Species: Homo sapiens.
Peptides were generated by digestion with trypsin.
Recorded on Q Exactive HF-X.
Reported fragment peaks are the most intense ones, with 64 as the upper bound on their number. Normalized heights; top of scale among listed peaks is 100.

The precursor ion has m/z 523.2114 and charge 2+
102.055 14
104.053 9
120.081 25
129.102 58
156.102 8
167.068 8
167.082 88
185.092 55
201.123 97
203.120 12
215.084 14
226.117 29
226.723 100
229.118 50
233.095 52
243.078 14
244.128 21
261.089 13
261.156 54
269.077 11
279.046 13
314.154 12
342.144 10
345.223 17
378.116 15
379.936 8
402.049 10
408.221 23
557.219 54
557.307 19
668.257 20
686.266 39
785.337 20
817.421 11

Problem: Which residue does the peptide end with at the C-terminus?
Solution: It is lysine (K).

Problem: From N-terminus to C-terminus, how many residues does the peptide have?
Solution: Residue count: 8.

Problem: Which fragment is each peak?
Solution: {"102.055": "a1", "104.053": "immonium M", "120.081": "immonium F", "129.102": "y1-18", "233.095": "a2", "243.078": "b2-18", "244.128": "y2-17", "261.089": "b2", "261.156": "y2", "342.144": "b3-18", "378.116": "internal VEC[Methylthio]", "408.221": "y3", "557.219": "y4", "668.257": "y5-18", "686.266": "y5", "785.337": "y6"}

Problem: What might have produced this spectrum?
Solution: EMVEC[Methylthio]FNK, probability 99%

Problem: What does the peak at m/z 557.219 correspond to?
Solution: The ion at m/z 557.219 is y4, corresponding to the last 4 residues (CFNK), charge 1+.

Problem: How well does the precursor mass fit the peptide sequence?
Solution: Compared with the calculated m/z (523.2112), the error amounts to +0.4 ppm.

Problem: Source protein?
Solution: Delta(3,5)-Delta(2,4)-dienoyl-CoA isomerase, mitochondrial (ECH1, Q13011), residues 88 to 95.